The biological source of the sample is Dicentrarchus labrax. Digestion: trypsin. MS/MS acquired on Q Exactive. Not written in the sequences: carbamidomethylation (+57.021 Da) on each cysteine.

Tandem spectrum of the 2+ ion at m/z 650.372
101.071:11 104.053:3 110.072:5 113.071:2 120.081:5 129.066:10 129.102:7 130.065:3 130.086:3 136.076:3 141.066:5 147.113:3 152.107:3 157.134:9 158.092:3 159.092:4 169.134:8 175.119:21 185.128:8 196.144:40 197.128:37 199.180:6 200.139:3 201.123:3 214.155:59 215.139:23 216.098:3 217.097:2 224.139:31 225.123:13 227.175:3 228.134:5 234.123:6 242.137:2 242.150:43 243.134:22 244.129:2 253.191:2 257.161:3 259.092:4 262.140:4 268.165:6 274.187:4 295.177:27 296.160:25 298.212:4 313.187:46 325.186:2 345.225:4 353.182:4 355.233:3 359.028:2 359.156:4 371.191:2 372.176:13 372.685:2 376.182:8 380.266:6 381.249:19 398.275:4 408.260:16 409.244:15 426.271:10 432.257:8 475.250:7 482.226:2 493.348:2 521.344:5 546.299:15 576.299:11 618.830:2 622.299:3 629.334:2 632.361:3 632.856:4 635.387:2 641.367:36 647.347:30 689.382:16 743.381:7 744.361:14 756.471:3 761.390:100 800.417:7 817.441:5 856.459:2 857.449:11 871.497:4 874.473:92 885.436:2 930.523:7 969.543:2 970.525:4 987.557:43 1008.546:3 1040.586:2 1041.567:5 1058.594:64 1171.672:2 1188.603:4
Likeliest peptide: QLALLNTNSAVR
Confidence: confident
Molecular formula: C55H98N18O18 | Bonds covered: 11 of 11 | From protein: Serine-threonine kinase receptor-associated protein (A0A8C4NTU9) | Taxon: Dicentrarchus labrax | Residues the ladder does not order: none
Ions assigned: y1 = 175.12, y2 = 274.19, y3 = 345.23, y4 = 432.26, y5 = 546.30, y6 = 647.35, y7 = 761.39, y8 = 874.47, y9 = 987.56, y10 = 1058.59, y11 = 1171.67, b2 = 242.15, b3 = 313.19, b4 = 426.27, y1-17 = 158.09, y2-17 = 257.16, y6-18 = 629.33, y7-18 = 743.38, y7-17 = 744.36, y7-17^2 = 372.69, y8-18 = 856.46, y8-17 = 857.45, y9-18 = 969.54, y9-17 = 970.53, y10-18 = 1040.59, y10-17 = 1041.57, b2-18 = 224.14, b2-17 = 225.12, b3-18 = 295.18, b3-17 = 296.16, b4-18 = 408.26, b4-17 = 409.24, b5-18 = 521.34, b6-18 = 635.39, b10-18 = 1008.55, a1 = 101.07, a2 = 214.16, a4 = 398.28, precursor-18^2 = 641.37, internal LA-28 = 157.13, internal LA = 185.13, internal LL-28 = 199.18, internal LN-28 = 200.14, internal NT = 216.10, internal LL = 227.18, internal LN = 228.13, internal LAL = 298.21